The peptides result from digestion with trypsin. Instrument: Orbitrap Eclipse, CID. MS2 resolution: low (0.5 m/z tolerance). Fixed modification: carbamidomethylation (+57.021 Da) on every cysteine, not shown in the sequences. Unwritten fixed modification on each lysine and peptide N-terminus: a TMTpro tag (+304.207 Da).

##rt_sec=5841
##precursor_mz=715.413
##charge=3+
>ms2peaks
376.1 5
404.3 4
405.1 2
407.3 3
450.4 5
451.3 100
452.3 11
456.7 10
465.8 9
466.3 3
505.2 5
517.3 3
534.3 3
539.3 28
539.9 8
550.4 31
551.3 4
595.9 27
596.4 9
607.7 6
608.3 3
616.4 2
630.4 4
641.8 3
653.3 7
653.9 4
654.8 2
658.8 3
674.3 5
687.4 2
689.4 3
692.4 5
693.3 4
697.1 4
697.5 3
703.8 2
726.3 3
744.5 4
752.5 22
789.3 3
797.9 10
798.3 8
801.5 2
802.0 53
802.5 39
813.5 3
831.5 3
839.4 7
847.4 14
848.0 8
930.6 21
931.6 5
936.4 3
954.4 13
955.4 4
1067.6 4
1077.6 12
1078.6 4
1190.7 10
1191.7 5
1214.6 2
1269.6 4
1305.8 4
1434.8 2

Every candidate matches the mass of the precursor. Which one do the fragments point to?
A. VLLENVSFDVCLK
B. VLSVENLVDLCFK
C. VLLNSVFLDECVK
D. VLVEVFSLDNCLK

Candidate C.

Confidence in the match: 99%
Matched peaks:
mz,ion
451.3,y1
550.4,y2
539.3,b7 2+
595.9,b8 2+
930.6,b6
847.4,b12 2+
954.4,y5
1077.6,b7
452.3,y1 M+1
456.7,b6-H2O 2+
797.9,b11 2+
1190.7,b8
465.8,b6 2+
839.4,y4
607.7,y7 2+
931.6,b6 M+1
1191.7,b8 M+1
1305.8,b9
551.3,y2 M+1
404.3,b1
1078.6,b7 M+1
1067.6,y6
955.4,y5 M+1
744.5,b4
630.4,b3
813.5,b5-H2O
534.3,y6 2+
936.4,y5-H2O
517.3,b2
831.5,b5
1434.8,b10
1214.6,y7